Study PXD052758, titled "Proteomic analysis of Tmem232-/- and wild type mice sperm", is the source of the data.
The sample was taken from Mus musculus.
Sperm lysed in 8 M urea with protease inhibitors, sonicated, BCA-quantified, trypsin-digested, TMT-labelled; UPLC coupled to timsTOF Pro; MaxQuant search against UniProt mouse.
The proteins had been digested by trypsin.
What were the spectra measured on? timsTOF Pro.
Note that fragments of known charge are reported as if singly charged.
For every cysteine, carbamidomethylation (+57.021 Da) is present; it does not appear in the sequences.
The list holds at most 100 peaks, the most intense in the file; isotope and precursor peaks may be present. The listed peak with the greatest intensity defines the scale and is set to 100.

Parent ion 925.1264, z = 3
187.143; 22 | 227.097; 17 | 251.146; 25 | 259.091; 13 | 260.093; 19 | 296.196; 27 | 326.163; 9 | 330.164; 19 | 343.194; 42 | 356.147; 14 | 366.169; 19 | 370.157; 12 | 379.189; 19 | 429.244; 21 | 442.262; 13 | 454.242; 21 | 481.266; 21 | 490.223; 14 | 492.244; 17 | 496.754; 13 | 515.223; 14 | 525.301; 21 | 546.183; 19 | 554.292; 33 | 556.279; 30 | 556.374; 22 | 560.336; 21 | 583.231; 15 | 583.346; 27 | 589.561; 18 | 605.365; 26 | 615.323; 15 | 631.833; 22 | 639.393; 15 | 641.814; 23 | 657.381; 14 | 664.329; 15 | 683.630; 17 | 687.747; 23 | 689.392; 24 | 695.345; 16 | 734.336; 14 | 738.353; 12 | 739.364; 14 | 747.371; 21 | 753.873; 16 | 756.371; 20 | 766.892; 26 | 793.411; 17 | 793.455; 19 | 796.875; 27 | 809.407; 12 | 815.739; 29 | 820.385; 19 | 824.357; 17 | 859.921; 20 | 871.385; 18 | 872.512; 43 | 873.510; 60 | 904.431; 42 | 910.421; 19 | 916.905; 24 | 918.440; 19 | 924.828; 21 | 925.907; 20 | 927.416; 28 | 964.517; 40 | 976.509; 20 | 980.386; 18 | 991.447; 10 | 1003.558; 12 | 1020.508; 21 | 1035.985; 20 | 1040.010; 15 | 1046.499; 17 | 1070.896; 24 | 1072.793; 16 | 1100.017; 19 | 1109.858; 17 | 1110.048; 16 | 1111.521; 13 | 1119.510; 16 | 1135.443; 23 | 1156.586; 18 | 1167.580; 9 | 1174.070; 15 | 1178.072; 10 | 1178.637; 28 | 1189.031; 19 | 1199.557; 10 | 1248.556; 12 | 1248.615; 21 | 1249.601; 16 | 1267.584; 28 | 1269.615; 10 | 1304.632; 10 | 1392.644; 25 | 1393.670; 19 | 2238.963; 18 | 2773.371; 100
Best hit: TEVVEHPEVFTIEEMMPHIQHLK
Assignment confidence: 90%
Modified residues: none
Formula: C124H193N31O37S2
Theoretical neutral mass: 2772.3615 Da
Precursor error: -1.5 ppm
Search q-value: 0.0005
Organism: Mus musculus
Observed mass: 2772.357 Da
Order not shown by the fragments: T1-V3, E5-H6, P7-V9, T11-E14, P17-K23
Labelled peaks:
872.512 → y7
1003.558 → y8
1040.010 → y17^2
330.164 → b3
429.244 → b4
695.345 → b6
1020.508 → b9
1167.580 → b10
820.385 → b14^2
1248.615 → b21-18^2
2773.371 → precursor